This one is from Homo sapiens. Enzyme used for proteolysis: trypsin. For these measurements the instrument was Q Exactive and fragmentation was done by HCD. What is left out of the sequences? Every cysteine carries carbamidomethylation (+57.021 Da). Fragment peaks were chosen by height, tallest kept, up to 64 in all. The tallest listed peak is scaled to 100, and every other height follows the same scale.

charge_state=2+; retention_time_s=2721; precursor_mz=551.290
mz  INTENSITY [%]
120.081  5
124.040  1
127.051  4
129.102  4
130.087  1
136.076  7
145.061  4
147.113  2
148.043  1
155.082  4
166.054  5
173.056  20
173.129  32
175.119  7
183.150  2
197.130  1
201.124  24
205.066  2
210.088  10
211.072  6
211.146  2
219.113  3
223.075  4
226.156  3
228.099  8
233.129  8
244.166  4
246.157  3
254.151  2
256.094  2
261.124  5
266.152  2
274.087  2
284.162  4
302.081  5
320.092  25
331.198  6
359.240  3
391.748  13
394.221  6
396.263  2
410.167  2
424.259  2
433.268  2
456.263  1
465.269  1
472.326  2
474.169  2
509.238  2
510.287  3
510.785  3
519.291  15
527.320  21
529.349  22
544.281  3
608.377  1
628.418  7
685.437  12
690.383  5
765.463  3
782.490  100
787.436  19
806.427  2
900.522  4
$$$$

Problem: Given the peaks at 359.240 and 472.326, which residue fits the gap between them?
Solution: A gap of 113.086 fits leucine or isoleucine (L/I), residue mass 113.084.

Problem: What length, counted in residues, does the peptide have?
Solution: 11 residues long.

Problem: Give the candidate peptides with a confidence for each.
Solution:
- N[+0.9840]GM[+15.9949]PGVGLLAR (0.98)

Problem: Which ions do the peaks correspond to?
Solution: y8 782.490 | b3 320.092 | y5 529.349 | b2 173.056 | parent-CH4SO 2+ 519.291 | y8 2+ 391.748 | y7 685.437 | y1 175.119 | y6 628.418 | b3-H2O 302.081 | a2 145.061 | PG internal 155.082 | y3 359.240 | y2 246.157 | y8-NH3 765.463 | b5-CH4SO 410.167 | y4 472.326 | b3-CH4SO 256.094 | PGV internal 254.151 | PGVGL internal 424.259 | y9-CH4SO 2+ 433.268 | b6-CH4SO 509.238 | GM[+15.9949] internal 205.066 | b5 474.169 | y9 2+ 465.269

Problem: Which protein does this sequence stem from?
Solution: Chromobox protein homolog 2 (CBX2, Q14781), residues 363 to 373.

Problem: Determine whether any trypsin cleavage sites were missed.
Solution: None.